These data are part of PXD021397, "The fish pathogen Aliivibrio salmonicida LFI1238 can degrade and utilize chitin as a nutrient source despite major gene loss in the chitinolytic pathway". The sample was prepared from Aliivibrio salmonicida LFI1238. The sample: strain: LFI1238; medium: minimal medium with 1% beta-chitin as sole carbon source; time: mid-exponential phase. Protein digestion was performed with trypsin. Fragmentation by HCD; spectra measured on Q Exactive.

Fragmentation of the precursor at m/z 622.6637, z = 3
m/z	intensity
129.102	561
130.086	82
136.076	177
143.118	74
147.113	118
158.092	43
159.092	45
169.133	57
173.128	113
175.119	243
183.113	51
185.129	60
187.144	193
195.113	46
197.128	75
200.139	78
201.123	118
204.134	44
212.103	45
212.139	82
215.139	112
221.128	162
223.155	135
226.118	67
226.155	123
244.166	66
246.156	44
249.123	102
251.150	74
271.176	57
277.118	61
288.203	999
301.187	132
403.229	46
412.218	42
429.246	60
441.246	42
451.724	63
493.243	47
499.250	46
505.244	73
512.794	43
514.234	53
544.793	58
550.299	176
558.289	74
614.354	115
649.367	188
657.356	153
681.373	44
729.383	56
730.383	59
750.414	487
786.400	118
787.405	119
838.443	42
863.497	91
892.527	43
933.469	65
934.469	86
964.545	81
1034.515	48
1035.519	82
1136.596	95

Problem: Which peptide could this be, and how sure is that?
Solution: KM[Oxidation]QTPKGDTITVFDLR, near certain, 99%

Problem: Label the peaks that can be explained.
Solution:
m/z 288.203: y2
m/z 750.414: y6
m/z 175.119: y1
m/z 187.144: int. TI-CO
m/z 649.367: y5
m/z 550.299: y4
m/z 226.155: int. PK
m/z 201.123: int. TV
m/z 173.128: int. TV-CO
m/z 215.139: int. TI
m/z 1136.596: y10
m/z 863.497: y7
m/z 212.139: b2-CH4SO
m/z 964.545: y8
m/z 197.128: int. TI-H2O
m/z 505.244: b4
m/z 451.724: b8^2+
m/z 271.176: y2-NH3
m/z 183.113: int. TV-H2O
m/z 493.243: b9-H2O^2+
m/z 499.250: int. PKGDT
m/z 403.229: y3
m/z 681.373: y12^2+
m/z 158.092: y1-NH3
m/z 441.246: b4-CH4SO
m/z 838.443: b8-CH4SO

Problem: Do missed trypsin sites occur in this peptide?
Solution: Count: 2. Location: after K1 and K6.

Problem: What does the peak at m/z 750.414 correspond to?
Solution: m/z 750.414 is assigned as y6, that is, the last 6 residues (TVFDLR), charge 1+.

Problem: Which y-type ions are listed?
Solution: y1, y2, y3, y4, y5, y6, y7, y8, y10 and y12.